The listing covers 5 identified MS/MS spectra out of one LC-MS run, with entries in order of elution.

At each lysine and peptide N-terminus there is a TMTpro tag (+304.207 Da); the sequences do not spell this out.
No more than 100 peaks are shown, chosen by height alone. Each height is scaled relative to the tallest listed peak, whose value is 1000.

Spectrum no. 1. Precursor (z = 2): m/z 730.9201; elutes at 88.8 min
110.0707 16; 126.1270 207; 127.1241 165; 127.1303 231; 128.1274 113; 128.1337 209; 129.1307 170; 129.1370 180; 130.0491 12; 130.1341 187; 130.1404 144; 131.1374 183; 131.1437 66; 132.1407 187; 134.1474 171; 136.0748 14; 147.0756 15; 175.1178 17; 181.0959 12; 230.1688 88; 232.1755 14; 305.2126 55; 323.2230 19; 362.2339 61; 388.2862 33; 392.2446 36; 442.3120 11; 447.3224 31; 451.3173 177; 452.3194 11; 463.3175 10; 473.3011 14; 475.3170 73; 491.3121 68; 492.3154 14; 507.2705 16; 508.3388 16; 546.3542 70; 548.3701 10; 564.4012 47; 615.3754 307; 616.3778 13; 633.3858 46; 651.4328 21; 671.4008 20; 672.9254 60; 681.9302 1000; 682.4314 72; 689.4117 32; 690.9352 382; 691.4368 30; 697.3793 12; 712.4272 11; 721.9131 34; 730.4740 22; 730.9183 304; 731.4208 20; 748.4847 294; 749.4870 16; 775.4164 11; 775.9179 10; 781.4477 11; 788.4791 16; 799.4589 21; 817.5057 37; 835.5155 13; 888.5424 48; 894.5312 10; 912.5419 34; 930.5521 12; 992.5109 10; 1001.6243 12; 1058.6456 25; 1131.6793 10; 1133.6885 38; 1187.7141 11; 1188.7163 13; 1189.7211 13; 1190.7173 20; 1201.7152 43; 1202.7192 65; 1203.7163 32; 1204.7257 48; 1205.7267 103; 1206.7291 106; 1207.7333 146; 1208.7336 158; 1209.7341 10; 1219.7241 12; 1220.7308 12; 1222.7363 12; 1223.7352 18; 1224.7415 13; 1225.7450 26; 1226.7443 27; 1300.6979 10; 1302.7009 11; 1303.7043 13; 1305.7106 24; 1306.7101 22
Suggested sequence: GLAS[Phospho]PSLK (prob. 0.98)
Residues the ladder does not order: none
Marked peaks:
126.1270 → reporter
127.1241 → reporter
127.1303 → reporter
128.1274 → reporter
128.1337 → reporter
129.1307 → reporter
129.1370 → reporter
130.1341 → reporter
130.1404 → reporter
131.1374 → reporter
131.1437 → reporter
132.1407 → reporter
134.1474 → reporter
305.2126 → tag ion
362.2339 → b1
447.3224 → a2
451.3173 → y1
452.3194 → y1 M+1
475.3170 → b2
546.3542 → b3
564.4012 → y2
615.3754 → b4-H3PO4
616.3778 → b4-H3PO4 M+1
651.4328 → y3
681.9302 → prec-H3PO4++
682.4314 → prec-H3PO4++ M+1
712.4272 → b5-H3PO4
721.9131 → prec-H2O++
730.4740 → y4-H2O
730.9183 → prec++
731.4208 → prec++ M+1
748.4847 → y4
749.4870 → y4 M+1
799.4589 → b6-H3PO4
817.5057 → y5-H3PO4
888.5424 → y6-H3PO4
912.5419 → b7-H3PO4
992.5109 → b7-H2O
1001.6243 → y7-H3PO4

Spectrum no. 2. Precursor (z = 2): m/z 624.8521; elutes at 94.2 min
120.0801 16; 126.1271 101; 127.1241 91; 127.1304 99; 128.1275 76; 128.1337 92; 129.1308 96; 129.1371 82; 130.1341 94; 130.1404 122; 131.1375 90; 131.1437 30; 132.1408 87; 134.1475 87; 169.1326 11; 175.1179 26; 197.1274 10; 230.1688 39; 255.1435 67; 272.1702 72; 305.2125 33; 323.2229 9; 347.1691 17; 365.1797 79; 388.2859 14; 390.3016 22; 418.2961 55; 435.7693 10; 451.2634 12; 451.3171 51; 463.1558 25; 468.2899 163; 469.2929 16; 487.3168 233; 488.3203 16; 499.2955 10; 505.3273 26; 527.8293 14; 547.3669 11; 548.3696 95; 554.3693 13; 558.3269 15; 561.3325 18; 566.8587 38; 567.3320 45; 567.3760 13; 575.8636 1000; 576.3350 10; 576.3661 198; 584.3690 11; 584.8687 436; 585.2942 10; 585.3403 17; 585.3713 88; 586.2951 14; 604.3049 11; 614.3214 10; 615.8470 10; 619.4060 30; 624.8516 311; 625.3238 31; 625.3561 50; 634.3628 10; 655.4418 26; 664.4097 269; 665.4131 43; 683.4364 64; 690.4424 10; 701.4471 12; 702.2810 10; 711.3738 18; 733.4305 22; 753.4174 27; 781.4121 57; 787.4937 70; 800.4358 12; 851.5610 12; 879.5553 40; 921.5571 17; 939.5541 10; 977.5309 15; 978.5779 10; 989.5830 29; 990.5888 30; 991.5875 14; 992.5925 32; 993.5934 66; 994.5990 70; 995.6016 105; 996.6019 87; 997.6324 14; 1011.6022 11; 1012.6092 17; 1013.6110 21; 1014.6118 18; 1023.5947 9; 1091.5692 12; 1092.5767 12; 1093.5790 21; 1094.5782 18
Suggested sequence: LS[Phospho]PVPVPR (prob. 0.99)
Residues the ladder does not order: P3-V4, P5-V6
Marked peaks:
126.1271 → reporter
127.1241 → reporter
127.1304 → reporter
128.1275 → reporter
128.1337 → reporter
129.1308 → reporter
129.1371 → reporter
130.1341 → reporter
130.1404 → reporter
131.1375 → reporter
131.1437 → reporter
132.1408 → reporter
134.1475 → reporter
169.1326 → internal PV-CO
175.1179 → y1
197.1274 → internal PV
255.1435 → y2-NH3
272.1702 → y2
305.2125 → tag ion
390.3016 → a1
418.2961 → b1
451.2634 → y4-NH3
468.2899 → y4
469.2929 → y4 M+1
487.3168 → b2-H3PO4
488.3203 → b2-H3PO4 M+1
575.8636 → prec-H3PO4++
576.3661 → prec-H3PO4++ M+1
584.3690 → b3-H3PO4
585.2942 → b2
615.8470 → prec-H2O++
624.8516 → prec++
625.3561 → prec++ M+1
664.4097 → y6
665.4131 → y6 M+1
683.4364 → b4-H3PO4
733.4305 → y7-H3PO4
753.4174 → a4
781.4121 → b4
879.5553 → b6-H3PO4
977.5309 → b6

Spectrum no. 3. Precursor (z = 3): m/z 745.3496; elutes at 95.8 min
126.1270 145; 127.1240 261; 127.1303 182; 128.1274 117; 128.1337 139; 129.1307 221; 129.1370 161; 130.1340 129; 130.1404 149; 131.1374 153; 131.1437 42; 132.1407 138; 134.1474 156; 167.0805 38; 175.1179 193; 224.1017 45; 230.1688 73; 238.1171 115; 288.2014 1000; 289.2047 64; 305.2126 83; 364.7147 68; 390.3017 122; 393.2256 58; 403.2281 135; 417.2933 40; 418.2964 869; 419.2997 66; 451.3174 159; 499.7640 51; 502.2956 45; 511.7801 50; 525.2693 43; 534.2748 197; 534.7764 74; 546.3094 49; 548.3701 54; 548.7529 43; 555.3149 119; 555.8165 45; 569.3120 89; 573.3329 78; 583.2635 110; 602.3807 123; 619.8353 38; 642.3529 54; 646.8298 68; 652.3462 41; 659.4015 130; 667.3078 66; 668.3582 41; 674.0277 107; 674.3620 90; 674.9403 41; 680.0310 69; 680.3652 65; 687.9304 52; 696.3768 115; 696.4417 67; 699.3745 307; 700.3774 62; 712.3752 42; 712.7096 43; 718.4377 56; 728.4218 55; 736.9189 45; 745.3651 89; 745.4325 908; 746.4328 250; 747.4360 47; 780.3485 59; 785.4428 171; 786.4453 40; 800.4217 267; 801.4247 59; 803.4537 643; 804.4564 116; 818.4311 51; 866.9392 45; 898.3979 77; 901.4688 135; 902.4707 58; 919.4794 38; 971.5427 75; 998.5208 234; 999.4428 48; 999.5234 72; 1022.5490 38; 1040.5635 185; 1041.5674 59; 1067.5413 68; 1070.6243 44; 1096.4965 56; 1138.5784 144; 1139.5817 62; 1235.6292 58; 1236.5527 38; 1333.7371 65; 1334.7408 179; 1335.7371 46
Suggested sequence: LPSGSGPAS[Phospho]PTTGS[Phospho]AVDIR (prob. 0.95)
Residues the ladder does not order: P2-S3, S5-G6, P7-A8, T12-S14
Marked peaks:
126.1270 → reporter
127.1240 → reporter
127.1303 → reporter
128.1274 → reporter
128.1337 → reporter
129.1307 → reporter
129.1370 → reporter
130.1340 → reporter
130.1404 → reporter
131.1374 → reporter
131.1437 → reporter
132.1407 → reporter
134.1474 → reporter
175.1179 → y1
288.2014 → y2
289.2047 → y2 M+1
305.2126 → tag ion
390.3017 → a1
403.2281 → y3
418.2964 → b1
419.2997 → b1 M+1
499.7640 → y10-H3PO4++
502.2956 → y4
548.7529 → y10++
573.3329 → y5
583.2635 → y11-H3PO4++
602.3807 → b3
642.3529 → y6-H3PO4
659.4015 → b4
667.3078 → y13-H3PO4++
699.3745 → y7-H3PO4
700.3774 → y7-H3PO4 M+1
728.4218 → b5-H2O
785.4428 → b6-H2O
786.4453 → b6-H2O M+1
800.4217 → y8-H3PO4
801.4247 → y8-H3PO4 M+1
803.4537 → b6
804.4564 → b6 M+1
898.3979 → y8
901.4688 → y9-H3PO4
902.4707 → y9-H3PO4 M+1
971.5427 → b8
998.5208 → y10-H3PO4
999.4428 → y9
999.5234 → y10-H3PO4 M+1
1040.5635 → b9-H3PO4
1041.5674 → b9-H3PO4 M+1
1096.4965 → y10
1236.5527 → y12-H3PO4

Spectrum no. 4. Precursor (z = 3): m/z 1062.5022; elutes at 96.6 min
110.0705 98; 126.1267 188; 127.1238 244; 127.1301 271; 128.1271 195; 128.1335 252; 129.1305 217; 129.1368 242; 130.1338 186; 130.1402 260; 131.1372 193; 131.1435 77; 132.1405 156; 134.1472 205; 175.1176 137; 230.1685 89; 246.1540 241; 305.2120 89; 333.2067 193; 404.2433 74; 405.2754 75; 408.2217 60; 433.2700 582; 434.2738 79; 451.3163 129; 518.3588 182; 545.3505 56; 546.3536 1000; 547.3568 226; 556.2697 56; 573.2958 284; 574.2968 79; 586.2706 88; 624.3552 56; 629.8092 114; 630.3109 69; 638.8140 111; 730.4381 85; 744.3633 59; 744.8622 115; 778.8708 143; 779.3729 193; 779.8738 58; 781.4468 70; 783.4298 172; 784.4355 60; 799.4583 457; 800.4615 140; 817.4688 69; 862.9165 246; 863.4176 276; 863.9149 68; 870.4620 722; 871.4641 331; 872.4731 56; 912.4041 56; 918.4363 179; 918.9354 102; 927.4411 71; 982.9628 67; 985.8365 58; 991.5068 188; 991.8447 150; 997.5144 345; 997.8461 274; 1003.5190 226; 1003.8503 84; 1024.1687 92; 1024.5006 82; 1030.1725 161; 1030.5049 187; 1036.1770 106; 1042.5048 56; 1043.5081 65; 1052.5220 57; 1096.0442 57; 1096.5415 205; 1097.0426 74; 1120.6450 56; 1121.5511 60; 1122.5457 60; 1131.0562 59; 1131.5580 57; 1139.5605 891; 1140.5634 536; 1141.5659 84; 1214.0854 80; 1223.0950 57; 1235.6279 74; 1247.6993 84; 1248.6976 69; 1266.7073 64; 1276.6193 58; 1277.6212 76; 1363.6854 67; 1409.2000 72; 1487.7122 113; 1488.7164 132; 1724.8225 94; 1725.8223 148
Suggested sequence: QIPSS[Phospho]PLQQPAS[Phospho]PNHPGDSPLPTEAR (prob. 0.95)
Residues the ladder does not order: P3-S4, S5-Q8, P10-S12, P13-N14, G17-D18, P20-L21, P22-E24
Marked peaks:
110.0705 → immonium H
126.1267 → reporter
127.1238 → reporter
127.1301 → reporter
128.1271 → reporter
128.1335 → reporter
129.1305 → reporter
129.1368 → reporter
130.1338 → reporter
130.1402 → reporter
131.1372 → reporter
131.1435 → reporter
132.1405 → reporter
134.1472 → reporter
175.1176 → y1
246.1540 → y2
305.2120 → tag ion
405.2754 → a1
433.2700 → b1
434.2738 → b1 M+1
518.3588 → a2
546.3536 → b2
547.3568 → b2 M+1
556.2697 → y5-NH3
573.2958 → y5
574.2968 → y5 M+1
629.8092 → y12-H2O++
630.3109 → y12-H2O++ M+1
638.8140 → y12++
730.4381 → b4
744.3633 → y14++
778.8708 → y15-H3PO4++
779.3729 → y15-H3PO4++ M+1
779.8738 → y15-H3PO4++ M+2
783.4298 → y7
784.4355 → y7 M+1
799.4583 → b5-H3PO4
800.4615 → b5-H3PO4 M+1
862.9165 → y17-H3PO4++
863.4176 → y17-H3PO4++ M+1
863.9149 → y17-H3PO4++ M+2
870.4620 → y8
871.4641 → y8 M+1
872.4731 → y8 M+2
1042.5048 → y10
1043.5081 → y10 M+1
1096.0442 → y21-H3PO4++
1121.5511 → y11-H2O
1122.5457 → y11-H2O M+1
1139.5605 → y11
1140.5634 → y11 M+1
1141.5659 → y11 M+2
1235.6279 → b8
1276.6193 → y12
1277.6212 → y12 M+1
1363.6854 → b9
1487.7122 → y14
1488.7164 → y14 M+1
1724.8225 → y17-H3PO4
1725.8223 → y17-H3PO4 M+1

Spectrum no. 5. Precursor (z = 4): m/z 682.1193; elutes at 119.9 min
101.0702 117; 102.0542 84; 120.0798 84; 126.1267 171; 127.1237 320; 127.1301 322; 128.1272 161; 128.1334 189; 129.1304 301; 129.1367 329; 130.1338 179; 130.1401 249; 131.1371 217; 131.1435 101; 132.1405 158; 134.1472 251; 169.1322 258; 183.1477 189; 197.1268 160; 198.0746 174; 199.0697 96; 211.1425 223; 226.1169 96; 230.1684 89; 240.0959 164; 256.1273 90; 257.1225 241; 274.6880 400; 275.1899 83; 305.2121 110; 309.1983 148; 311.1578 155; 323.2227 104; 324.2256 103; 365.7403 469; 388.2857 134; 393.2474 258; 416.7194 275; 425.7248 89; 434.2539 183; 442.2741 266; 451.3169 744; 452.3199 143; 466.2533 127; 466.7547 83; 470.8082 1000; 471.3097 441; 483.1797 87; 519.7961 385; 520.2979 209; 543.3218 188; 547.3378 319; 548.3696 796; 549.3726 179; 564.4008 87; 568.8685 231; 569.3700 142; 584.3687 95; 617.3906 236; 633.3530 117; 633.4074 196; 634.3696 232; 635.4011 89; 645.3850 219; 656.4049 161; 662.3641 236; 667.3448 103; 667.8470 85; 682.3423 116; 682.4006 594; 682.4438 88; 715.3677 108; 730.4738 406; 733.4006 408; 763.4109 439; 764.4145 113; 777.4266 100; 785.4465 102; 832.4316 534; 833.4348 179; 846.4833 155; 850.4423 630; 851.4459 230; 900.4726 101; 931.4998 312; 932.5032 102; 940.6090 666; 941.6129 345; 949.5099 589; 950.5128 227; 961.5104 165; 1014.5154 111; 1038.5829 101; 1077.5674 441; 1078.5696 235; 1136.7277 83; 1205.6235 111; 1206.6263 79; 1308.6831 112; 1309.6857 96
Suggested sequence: ELSESVQQQSAPVPLIS[Phospho]PK (prob. 0.99)
Residues the ladder does not order: Q9-V13, P14-I16
Marked peaks:
101.0702 → immonium Q
102.0542 → immonium E
126.1267 → reporter
127.1237 → reporter
127.1301 → reporter
128.1272 → reporter
128.1334 → reporter
129.1304 → reporter
129.1367 → reporter
130.1338 → reporter
130.1401 → reporter
131.1371 → reporter
131.1435 → reporter
132.1405 → reporter
134.1472 → reporter
169.1322 → internal PV-CO
183.1477 → internal PL-CO
197.1268 → internal PV
211.1425 → internal PL
256.1273 → internal SAP
257.1225 → internal QQ
274.6880 → y2++
275.1899 → y2++ M+1
305.2121 → tag ion
309.1983 → y3-H3PO4++
324.2256 → internal PLI
365.7403 → y4-H3PO4++
434.2539 → b1
451.3169 → y1
452.3199 → y1 M+1
470.8082 → y6-H3PO4++
471.3097 → y6-H3PO4++ M+1
519.7961 → y6++
520.2979 → y6++ M+1
547.3378 → b2
548.3696 → y2
549.3726 → y2 M+1
568.8685 → y8-H3PO4++
569.3700 → y8-H3PO4++ M+1
617.3906 → y3-H3PO4
634.3696 → b3
715.3677 → y3
730.4738 → y4-H3PO4
763.4109 → b4
764.4145 → b4 M+1
832.4316 → b5-H2O
833.4348 → b5-H2O M+1
850.4423 → b5
851.4459 → b5 M+1
931.4998 → b6-H2O
932.5032 → b6-H2O M+1
940.6090 → y6-H3PO4
941.6129 → y6-H3PO4 M+1
949.5099 → b6
950.5128 → b6 M+1
1038.5829 → y6
1077.5674 → b7
1078.5696 → b7 M+1
1136.7277 → y8-H3PO4
1205.6235 → b8
1206.6263 → b8 M+1

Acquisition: Digestion protease: trypsin. The fragmentation method was HCD.